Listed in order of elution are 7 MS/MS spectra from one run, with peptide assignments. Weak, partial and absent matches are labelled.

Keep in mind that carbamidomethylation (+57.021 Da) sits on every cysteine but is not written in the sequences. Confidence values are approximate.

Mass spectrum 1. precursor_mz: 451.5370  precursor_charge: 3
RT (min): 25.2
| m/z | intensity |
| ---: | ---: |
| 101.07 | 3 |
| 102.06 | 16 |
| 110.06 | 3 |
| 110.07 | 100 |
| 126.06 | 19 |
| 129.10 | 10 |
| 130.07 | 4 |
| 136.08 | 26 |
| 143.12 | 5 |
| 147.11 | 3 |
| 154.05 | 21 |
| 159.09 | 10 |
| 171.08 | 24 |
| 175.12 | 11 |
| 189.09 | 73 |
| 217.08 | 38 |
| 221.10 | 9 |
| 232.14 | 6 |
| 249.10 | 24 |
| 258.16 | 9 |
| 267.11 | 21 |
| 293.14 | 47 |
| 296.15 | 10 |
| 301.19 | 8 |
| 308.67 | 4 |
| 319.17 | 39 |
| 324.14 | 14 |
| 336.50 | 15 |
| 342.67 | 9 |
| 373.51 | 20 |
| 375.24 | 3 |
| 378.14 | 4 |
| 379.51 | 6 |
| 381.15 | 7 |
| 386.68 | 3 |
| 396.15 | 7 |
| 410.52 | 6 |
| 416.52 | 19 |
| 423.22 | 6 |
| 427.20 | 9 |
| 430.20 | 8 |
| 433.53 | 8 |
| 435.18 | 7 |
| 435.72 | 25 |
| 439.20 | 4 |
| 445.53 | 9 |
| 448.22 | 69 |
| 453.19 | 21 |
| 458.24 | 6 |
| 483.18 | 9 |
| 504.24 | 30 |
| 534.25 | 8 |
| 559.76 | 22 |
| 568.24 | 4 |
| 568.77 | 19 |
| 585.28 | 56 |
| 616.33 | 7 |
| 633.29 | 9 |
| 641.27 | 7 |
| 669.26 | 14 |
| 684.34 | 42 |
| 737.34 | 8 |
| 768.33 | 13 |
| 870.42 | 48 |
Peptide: SEEHWVHESGR [99%]
PTMs: none
Bond coverage: 10 of 10
Peak annotations:
102.06: E immonium
110.07: H immonium
159.09: W immonium
175.12: y1
189.09: a2
217.08: b2
232.14: y2
249.10: int EH-H2O
267.11: int EH
293.14: y5(2+)
296.15: int HW-CO
319.17: y3
324.14: int HW
336.50: y8(3+)
342.67: y6(2+)
378.14: int EEH-H2O
379.51: y9(3+)
396.15: int EEH
423.22: int HWV
427.20: y7-NH3(2+)
430.20: y4-H2O
435.18: int EHW-H2O
435.72: y7(2+)
445.53: precursor-H2O(3+)
448.22: y4
453.19: int EHW
483.18: b4
504.24: y8(2+)
559.76: y9-H2O(2+)
568.24: y5-NH3
568.77: y9(2+)
585.28: y5
633.29: y10(2+)
641.27: a5
669.26: b5
684.34: y6
768.33: b6
870.42: y7

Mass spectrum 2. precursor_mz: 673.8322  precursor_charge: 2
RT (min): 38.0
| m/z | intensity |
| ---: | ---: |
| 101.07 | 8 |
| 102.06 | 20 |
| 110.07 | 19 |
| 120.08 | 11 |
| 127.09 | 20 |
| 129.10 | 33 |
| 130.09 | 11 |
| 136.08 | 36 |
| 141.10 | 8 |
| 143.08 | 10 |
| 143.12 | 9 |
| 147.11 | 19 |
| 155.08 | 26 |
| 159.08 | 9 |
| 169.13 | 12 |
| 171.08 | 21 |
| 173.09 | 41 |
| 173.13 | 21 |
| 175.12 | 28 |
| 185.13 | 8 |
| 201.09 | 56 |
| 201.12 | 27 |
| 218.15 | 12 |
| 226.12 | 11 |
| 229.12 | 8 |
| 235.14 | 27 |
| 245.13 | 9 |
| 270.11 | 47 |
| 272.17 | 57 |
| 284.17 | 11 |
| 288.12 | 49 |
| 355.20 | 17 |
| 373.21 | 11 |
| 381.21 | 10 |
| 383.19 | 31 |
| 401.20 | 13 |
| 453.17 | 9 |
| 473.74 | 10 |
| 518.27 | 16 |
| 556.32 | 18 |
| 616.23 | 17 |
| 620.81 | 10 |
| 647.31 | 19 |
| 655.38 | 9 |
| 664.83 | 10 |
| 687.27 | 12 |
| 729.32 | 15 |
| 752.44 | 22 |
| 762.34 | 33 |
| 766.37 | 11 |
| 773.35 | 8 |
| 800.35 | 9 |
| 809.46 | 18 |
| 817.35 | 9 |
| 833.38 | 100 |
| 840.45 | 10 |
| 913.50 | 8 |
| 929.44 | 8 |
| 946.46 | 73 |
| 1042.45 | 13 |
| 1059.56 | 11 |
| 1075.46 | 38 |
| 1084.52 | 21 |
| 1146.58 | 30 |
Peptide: AESLIADEHYAK [99%]
PTMs: none
Bond coverage: 10 of 11
Peak annotations:
102.06: E immonium
110.07: H immonium
129.10: y1-H2O
130.09: y1-NH3
136.08: Y immonium
147.11: y1
173.09: a2
185.13: int IA
201.09: b2
201.12: y2-NH3
218.15: y2
270.11: b3-H2O
288.12: b3
373.21: a4
381.21: y3
383.19: b4-H2O
401.20: b4
453.17: int ADEH
473.74: y8(2+)
518.27: y4
647.31: y5
664.83: precursor-H2O(2+)
762.34: y6
833.38: y7
929.44: y8-NH3
946.46: y8
1146.58: y10

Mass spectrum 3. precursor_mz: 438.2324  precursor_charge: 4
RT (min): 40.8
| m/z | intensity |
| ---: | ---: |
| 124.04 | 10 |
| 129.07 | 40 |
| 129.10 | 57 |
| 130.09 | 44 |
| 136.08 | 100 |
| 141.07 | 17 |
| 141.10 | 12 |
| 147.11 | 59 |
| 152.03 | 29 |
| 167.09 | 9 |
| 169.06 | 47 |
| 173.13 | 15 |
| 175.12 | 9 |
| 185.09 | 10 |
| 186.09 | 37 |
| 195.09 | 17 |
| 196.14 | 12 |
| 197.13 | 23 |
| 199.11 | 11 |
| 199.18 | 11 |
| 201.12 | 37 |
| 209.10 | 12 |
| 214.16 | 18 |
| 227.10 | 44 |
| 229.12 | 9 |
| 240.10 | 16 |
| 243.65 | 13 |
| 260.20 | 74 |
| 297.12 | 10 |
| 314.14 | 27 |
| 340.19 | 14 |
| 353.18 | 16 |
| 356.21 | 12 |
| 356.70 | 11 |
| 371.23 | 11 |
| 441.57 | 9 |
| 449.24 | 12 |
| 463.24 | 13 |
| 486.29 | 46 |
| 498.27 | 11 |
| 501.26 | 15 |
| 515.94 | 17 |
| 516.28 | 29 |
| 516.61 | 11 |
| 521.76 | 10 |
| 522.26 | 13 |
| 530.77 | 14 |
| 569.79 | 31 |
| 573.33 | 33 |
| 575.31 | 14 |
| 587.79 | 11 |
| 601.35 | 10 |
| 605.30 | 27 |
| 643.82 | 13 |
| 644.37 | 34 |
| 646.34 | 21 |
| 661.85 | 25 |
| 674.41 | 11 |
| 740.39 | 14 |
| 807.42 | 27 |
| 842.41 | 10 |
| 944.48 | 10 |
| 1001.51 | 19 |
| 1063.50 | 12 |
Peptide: GQQLLAHGHYASPEIK picked at isotope +1 [90%]
PTMs: none
Bond coverage: 12 of 15
Peak annotations:
129.10: y1-H2O
130.09: y1-NH3
136.08: Y immonium
147.11: y1
167.09: int HG-CO
169.06: b2-NH3
185.09: int SP
186.09: b2
195.09: int HG
199.11: int PE-CO
209.10: int AH
227.10: int PE
243.65: y4(2+)
260.20: y2
297.12: b3-NH3
314.14: int SPE
340.19: int PEI
371.23: y3-H2O
441.57: y12(3+)
463.24: b9-NH3(2+)
486.29: y4
501.26: y9(2+)
569.79: y10(2+)
573.33: y5
605.30: y11(2+)
644.37: y6
661.85: y12(2+)
807.42: y7
944.48: y8
1001.51: y9

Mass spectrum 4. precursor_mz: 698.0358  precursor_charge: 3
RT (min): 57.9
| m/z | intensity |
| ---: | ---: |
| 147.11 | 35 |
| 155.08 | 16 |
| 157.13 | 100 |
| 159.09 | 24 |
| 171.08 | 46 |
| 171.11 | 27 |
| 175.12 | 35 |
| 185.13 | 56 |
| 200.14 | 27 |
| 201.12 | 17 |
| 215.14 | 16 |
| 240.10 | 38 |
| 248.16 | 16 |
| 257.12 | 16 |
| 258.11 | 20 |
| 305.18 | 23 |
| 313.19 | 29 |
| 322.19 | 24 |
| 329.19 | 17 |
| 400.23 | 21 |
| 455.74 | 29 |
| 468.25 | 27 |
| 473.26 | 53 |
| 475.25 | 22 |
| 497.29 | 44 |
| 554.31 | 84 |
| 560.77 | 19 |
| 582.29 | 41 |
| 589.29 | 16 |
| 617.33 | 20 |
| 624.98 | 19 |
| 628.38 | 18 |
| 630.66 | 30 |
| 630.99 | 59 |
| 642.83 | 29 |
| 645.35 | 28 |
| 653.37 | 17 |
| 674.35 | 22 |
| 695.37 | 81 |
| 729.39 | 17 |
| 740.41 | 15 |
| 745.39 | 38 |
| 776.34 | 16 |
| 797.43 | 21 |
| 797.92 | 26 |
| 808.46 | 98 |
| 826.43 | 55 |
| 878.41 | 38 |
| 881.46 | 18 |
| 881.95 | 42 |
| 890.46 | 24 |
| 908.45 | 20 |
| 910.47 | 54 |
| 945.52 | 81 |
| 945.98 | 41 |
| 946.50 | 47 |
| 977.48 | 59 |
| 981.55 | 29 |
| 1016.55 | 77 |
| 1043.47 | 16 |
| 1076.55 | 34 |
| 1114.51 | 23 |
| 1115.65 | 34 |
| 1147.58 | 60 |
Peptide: ALQQGHENVVAHLINYGTK [99%]
PTMs: none
Bond coverage: 17 of 18
Peak annotations:
147.11: y1
157.13: a2
171.11: int VA
185.13: b2
248.16: y2
257.12: int QQ
305.18: y3
313.19: b3
322.19: int AHL
468.25: y4
473.26: y8(2+)
582.29: y5
642.83: b12(2+)
674.35: y18(3+)
695.37: y6
729.39: y13(2+)
797.92: y14(2+)
808.46: y7
826.43: y15(2+)
878.41: b8
881.46: y16-H2O(2+)
881.95: y16-NH3(2+)
890.46: y16(2+)
945.52: y8
945.98: y17-NH3(2+)
977.48: b9
1016.55: y9
1076.55: b10
1147.58: b11

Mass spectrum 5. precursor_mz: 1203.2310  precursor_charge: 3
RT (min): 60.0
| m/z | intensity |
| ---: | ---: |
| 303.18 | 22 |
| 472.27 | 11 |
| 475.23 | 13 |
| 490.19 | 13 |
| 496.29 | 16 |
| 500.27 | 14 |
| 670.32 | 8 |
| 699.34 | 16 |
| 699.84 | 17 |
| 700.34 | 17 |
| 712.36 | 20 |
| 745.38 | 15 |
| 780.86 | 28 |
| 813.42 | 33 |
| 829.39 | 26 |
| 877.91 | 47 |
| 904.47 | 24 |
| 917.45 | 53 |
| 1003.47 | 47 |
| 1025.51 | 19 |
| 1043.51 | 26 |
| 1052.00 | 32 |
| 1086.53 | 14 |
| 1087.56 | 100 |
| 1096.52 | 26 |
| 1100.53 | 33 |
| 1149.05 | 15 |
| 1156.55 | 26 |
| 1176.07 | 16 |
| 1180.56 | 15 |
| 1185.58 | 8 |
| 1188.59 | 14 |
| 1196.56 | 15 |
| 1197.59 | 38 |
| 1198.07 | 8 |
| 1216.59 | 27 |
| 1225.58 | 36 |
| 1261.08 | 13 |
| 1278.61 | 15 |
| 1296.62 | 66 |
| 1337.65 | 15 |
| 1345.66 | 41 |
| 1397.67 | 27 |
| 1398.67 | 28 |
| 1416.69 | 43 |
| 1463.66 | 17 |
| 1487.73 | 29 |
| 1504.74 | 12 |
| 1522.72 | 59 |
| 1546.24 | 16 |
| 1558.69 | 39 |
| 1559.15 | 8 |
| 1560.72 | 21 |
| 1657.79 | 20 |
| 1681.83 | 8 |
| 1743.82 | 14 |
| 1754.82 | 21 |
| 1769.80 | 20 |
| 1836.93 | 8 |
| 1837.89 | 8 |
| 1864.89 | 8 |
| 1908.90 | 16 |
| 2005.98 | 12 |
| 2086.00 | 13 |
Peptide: ERPLPGYPDAEAPEPSSAGAQAAEEPSGAGSEELIK [90%]
PTMs: none
Bond coverage: 12 of 35
Peak annotations:
496.29: b4
699.84: y14-H2O(2+)
700.34: y14-NH3(2+)
813.42: b7
1025.51: b9
1043.51: y22(2+)
1052.00: b21-H2O(2+)
1087.56: y11
1156.55: y24(2+)
1196.56: b24(2+)
1197.59: a11
1216.59: y12
1225.58: b11
1261.08: b25(2+)
1278.61: b12-H2O
1296.62: b12
1345.66: y13
1398.67: y14-H2O
1416.69: y14
1487.73: y15
1522.72: b14
1743.82: y18
1864.89: b18
2086.00: y22

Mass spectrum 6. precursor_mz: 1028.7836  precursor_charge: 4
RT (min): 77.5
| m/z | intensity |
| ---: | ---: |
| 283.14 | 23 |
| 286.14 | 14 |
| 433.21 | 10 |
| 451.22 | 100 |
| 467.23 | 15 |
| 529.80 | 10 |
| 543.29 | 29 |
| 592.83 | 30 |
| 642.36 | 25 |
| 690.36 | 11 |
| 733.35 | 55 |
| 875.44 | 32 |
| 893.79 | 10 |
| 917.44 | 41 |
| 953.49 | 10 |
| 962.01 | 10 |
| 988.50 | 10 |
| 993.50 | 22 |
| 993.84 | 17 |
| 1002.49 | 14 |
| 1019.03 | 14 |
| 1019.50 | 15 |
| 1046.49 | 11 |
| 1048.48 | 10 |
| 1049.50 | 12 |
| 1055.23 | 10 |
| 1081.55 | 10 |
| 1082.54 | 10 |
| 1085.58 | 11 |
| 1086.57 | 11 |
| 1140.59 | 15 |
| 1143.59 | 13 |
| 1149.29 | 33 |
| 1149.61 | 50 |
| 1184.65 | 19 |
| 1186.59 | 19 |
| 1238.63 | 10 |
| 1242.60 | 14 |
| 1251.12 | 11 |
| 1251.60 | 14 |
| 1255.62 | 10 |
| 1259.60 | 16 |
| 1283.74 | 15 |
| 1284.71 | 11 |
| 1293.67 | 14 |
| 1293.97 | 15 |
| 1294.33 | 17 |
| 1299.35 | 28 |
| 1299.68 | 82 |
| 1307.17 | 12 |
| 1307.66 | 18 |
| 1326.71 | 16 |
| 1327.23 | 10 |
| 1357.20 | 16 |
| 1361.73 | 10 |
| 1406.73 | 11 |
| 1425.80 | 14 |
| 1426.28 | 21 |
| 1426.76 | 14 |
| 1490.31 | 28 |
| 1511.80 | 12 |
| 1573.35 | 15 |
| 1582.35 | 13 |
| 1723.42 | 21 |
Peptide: SQPGSTPLHGQPLVVLQGNNIILEHHVAQEPSPGQPSTF picked at isotope +1 [25%] / SQPGSTPLHGQPLVVLQ(deam)GNNIILEHHVAQEPSPGQPSTF [20%]
The extra dalton could be deamidation or an isotope peak.
Peak annotations for the leading candidate:
283.14: int QPG
286.14: int STP
433.21: y4-H2O
451.22: y4
467.23: int PSPGQ
733.35: y7
917.44: y9
1046.49: y10
1186.59: y22(2+)
1299.35: y37(3+)
1299.68: y37(3+) 13C
1307.17: y24(2+)

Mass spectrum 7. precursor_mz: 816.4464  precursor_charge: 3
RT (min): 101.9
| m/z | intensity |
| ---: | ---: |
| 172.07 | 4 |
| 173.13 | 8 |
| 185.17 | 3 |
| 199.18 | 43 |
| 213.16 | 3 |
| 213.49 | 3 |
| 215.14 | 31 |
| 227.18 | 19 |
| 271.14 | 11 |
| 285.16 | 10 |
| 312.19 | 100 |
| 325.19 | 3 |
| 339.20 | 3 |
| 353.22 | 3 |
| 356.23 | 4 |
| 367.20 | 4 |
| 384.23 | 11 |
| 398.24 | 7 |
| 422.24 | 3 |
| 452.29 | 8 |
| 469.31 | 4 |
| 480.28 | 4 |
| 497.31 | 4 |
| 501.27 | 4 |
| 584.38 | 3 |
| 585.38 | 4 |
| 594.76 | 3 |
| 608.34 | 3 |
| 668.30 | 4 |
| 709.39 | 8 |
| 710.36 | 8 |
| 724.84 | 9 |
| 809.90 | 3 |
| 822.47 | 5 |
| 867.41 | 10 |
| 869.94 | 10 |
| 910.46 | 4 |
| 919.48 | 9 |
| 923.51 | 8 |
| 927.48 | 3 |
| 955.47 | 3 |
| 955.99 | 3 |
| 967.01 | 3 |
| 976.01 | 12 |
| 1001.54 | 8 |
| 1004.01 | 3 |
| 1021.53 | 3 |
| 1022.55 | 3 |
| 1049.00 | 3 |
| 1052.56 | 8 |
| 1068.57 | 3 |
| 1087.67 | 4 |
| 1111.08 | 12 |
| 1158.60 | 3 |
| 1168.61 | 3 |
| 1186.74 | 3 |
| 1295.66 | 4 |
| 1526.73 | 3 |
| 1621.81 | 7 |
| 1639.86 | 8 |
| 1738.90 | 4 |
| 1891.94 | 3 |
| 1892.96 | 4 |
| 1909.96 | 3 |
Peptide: LLGNVLVCVLAHHFGKEFTPPV [90%]
PTMs: only the fixed ones
Bond coverage: 10 of 21
Peak annotations:
172.07: int GN
185.17: int VL-CO
199.18: a2
213.16: int VL
215.14: y2
227.18: b2
271.14: int GNV
285.16: int LGN
312.19: y3
384.23: int LGNV
398.24: b4
469.31: a5
480.28: b5-NH3
497.31: b5
869.94: y15(2+)
910.46: y16-H2O(2+)
919.48: y16(2+)
967.01: y17-H2O(2+)
976.01: y17(2+)
1021.53: y9
1068.57: b19(2+)
1111.08: y20(2+)
1158.60: y10
1295.66: y11
1738.90: y15

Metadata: This one is from Homo sapiens. The sample: material: lung tissue; clinical group: adjacent non-malignant lung tissue; method: nanoLC-MS/MS, Q Exactive Plus, data-dependent, label-free. Tandem mass spectra were obtained by HCD.